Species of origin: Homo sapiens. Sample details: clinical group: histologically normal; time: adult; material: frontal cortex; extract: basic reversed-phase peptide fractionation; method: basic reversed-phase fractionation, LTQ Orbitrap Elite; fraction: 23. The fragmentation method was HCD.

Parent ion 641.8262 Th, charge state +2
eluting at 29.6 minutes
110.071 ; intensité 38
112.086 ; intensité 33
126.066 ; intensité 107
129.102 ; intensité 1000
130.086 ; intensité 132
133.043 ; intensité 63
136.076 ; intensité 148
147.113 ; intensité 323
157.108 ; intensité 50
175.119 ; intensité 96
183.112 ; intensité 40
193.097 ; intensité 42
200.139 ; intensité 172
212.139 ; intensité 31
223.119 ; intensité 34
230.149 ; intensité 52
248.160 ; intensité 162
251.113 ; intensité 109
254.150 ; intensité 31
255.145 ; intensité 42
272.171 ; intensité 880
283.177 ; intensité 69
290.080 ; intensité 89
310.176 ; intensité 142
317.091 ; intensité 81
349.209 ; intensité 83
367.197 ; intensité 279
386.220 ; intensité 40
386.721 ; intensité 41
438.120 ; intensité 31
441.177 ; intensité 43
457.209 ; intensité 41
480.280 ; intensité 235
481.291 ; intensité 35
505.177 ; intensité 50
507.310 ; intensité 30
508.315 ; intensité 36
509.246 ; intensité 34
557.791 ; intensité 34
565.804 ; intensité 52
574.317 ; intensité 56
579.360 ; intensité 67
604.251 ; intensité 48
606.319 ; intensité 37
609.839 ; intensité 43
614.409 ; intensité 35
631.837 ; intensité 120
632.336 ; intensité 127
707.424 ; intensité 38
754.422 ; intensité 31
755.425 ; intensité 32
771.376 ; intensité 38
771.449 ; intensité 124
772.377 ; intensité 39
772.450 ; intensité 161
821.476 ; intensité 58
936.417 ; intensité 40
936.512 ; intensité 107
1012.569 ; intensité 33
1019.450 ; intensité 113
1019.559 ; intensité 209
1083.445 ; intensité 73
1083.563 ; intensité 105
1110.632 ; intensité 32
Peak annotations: 147.113 y1 +K; 310.176 y2 +Y; 367.197 y3 +G; 480.280 y4 +L; 200.139 b2 +AK; 129.102 y1-H2O; 130.086 y1-NH3; 183.112 b2-NH3; 283.177 b3-CH4SO; 136.076 Y immonium
Peptide matches:
- AKM[Oxidation]DNQVLGYK (99%)
Mass error: -0.7 ppm | Bonds covered: 5 of 10